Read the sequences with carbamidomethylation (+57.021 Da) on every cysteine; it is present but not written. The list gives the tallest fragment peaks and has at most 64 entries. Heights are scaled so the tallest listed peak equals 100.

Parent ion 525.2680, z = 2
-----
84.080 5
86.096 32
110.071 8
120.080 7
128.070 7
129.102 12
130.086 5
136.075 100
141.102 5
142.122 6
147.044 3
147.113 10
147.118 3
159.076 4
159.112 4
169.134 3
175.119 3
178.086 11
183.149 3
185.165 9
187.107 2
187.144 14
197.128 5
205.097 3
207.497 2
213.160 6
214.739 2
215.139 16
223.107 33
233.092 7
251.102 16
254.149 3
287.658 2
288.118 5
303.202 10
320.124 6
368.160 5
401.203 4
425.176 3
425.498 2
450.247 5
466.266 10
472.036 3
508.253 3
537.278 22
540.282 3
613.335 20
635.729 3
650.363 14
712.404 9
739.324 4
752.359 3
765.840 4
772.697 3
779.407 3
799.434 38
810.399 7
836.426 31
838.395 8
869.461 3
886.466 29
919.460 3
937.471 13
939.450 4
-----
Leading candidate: YSSVFYGVK
Confidence: 99%
Next best: none
PTMs: none
Molecular formula: C51H72N10O14
Theoretical neutral mass: 1048.5229 Da
Precursor error: -1.4 ppm
Backbone bonds with an ion: 7 of 8
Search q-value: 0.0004
Protein's organism: Prevotella intermedia
Observed mass: 1048.521 Da
Order taken from the database: G7-V8
Fragment matches: 84.080 [imm(K-NH3)] | 120.080 [imm(F)] | 129.102 [y1-H2O] | 130.086 [y1-NH3] | 136.075 [imm(Y)] | 147.113 [y1] | 159.112 [int SV-CO] | 187.107 [int SV] | 223.107 [a2] | 233.092 [b2-H2O] | 251.102 [b2] | 303.202 [y3] | 320.124 [b3-H2O] | 368.160 [int FYG] | 466.266 [y4] | 613.335 [y5] | 712.404 [y6] | 799.434 [y7] | 886.466 [y8]
Probably co-isolated: LTGEISFAGR (2+), giving 175.119 [y1] | 215.139 [b2] | 401.203 [b4] | 450.247 [y4] | 537.278 [y5] | 650.363 [y6] | 779.407 [y7] | 836.426 [y8] | 937.471 [y9]

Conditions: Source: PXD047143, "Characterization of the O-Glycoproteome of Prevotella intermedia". Sample source (organism): Prevotella intermedia ATCC 25611 = DSM 20706. Sample conditions: strain: ATCC 25611. Protease: trypsin. The instrument used was Orbitrap Fusion Lumos.